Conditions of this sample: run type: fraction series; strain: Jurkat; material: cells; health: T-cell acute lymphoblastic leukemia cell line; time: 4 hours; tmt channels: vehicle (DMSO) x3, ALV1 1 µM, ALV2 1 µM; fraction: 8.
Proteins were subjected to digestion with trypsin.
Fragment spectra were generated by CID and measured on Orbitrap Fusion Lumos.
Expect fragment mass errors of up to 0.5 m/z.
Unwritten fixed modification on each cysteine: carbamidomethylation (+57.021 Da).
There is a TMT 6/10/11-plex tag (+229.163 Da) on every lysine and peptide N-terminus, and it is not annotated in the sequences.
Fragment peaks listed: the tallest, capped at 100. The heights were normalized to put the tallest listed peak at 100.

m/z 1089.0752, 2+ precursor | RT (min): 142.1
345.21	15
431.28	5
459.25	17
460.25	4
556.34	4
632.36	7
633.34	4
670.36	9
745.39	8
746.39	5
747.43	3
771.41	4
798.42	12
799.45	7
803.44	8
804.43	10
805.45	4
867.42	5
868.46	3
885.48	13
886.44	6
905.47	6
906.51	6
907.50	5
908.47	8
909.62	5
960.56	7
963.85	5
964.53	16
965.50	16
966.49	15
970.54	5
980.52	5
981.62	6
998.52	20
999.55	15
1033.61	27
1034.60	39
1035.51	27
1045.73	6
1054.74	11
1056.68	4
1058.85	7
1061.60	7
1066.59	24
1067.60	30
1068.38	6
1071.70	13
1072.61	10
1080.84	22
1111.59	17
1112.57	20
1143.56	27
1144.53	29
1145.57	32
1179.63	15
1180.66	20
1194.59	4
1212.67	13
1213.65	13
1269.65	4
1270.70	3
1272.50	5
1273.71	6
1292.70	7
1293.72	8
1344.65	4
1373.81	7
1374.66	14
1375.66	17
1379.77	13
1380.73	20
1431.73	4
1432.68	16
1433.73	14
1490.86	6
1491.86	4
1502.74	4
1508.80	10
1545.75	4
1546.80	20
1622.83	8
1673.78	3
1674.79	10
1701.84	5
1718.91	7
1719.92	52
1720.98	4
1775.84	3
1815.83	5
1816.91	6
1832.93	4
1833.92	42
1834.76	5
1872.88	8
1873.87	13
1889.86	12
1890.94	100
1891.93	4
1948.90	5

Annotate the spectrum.
345.21 (b(1)+); 431.28 (a(2)+); 459.25 (b(2)+); 460.25 (b(2)+ isotope); 556.34 (b(3)+); 632.36 (y(5)+); 633.34 (y(5)+ isotope); 670.36 (b(4)+); 745.39 (y(6)+); 798.42 (b(5)+); 799.45 (b(5)+ isotope); 867.42 (b(6)-H2O+); 885.48 (b(6)+); 886.44 (b(6)+ isotope); 908.47 (y(7)+); 909.62 (y(7)+ isotope); 965.50 (y(8)+); 970.54 (a(7)+); 980.52 (b(7)-H2O+); 981.62 (b(7)-NH3+); 998.52 (b(7)+); 999.55 (b(7)+ isotope); 1066.59 (y(9)+); 1111.59 (b(8)+); 1179.63 (y(10)+); 1194.59 (b(9)-H2O+); 1212.67 (b(9)+); 1269.65 (b(10)+); 1270.70 (b(10)+ isotope); 1292.70 (y(11)+); 1379.77 (y(12)+); 1432.68 (b(11)+); 1433.73 (b(11)+ isotope); 1490.86 (y(13)-NH3+); 1491.86 (y(13)-NH3+ isotope); 1545.75 (b(12)+); 1673.78 (b(13)+); 1701.84 (y(15)-NH3+); 1718.91 (y(15)+); 1815.83 (y(16)-NH3+); 1816.91 (y(16)-NH3+ isotope); 1832.93 (y(16)+); 1872.88 (b(15)-NH3+); 1889.86 (b(15)+)

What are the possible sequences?
DNPNQSLLTGYIQTDLR
Conf.: confident